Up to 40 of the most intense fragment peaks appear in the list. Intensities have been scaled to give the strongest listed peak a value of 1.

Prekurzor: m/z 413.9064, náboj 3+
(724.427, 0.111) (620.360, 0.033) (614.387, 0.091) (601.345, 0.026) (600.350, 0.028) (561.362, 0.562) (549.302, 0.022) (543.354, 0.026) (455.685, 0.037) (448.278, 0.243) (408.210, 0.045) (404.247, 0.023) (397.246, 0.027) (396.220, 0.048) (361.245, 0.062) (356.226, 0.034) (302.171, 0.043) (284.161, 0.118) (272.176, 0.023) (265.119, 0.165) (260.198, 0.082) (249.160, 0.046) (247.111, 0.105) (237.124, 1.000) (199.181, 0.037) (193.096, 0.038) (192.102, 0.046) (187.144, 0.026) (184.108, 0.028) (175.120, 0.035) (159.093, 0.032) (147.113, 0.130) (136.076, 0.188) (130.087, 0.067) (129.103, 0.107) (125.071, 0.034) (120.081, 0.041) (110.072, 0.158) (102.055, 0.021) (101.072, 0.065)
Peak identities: y1 +K at 147.11 | y4 +SSS at 408.21 | b5 at 620.36 | y1-H2O at 129.10 | y1-NH3 at 130.09 | b5-NH3^2 at 302.17 | immonium Q at 101.07 | immonium H at 110.07
Rank 1: LQHLQVISSSK
How sure: 80%
Also possible: TNSIVYTSLIK with an M+1 precursor (10%)
More than one peptide fits the precursor and some of the fragments.

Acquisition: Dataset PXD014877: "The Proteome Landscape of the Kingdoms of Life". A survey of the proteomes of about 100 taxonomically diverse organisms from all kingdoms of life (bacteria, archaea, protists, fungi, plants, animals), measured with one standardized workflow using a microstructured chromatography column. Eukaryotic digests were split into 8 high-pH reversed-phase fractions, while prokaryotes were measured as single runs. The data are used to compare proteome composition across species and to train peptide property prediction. Peptides were produced with trypsin as the protease. Fragment spectra were generated by HCD and measured on Q Exactive.